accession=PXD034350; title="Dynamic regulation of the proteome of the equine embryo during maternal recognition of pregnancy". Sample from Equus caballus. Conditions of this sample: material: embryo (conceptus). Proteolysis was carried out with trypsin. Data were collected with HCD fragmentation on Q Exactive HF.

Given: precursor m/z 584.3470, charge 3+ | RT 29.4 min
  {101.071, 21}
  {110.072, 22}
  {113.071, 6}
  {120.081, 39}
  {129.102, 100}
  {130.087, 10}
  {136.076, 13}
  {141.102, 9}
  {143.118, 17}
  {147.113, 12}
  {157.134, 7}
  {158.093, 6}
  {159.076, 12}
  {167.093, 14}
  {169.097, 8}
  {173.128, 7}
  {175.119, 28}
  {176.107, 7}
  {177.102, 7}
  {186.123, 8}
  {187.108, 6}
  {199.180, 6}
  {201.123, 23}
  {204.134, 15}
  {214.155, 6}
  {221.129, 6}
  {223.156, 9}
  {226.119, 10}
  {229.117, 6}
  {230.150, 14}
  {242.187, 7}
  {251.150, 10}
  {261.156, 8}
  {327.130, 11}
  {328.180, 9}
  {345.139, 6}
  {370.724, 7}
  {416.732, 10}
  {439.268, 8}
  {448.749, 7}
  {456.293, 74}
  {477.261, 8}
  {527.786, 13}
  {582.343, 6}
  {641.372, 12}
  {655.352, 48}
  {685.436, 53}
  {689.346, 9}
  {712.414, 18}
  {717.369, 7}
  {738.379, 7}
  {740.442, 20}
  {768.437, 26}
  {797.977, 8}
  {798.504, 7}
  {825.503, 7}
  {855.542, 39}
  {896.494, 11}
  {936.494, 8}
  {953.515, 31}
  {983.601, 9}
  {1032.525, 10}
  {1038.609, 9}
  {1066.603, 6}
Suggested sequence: [Carbamidomethyl]-VLRDNIQGITKPAIR 0.65; else VLRD[Carbamidomethyl]NIQGITKPAIR 0.20
Neutral mass: 1750.019 Da
Matched peaks under the best match: 175.119 is y1, 456.293 is y4, 685.436 is y6, 855.542 is y8, 983.601 is y9, 797.977 is y14(2+), 655.352 is b5, 328.180 is b5(2+), 768.437 is b6, 896.494 is b7, 448.749 is b7(2+), 953.515 is b8, 477.261 is b8(2+), 1066.603 is b9, 158.093 is y1-NH3, 439.268 is y4-NH3, 936.494 is b8-NH3, 129.102 is a1, 242.187 is a2, 740.442 is a6, 1038.609 is a9, 141.102 is int(PA-CO), 169.097 is int(PA), 230.150 is int(TK), 101.071 is imm Q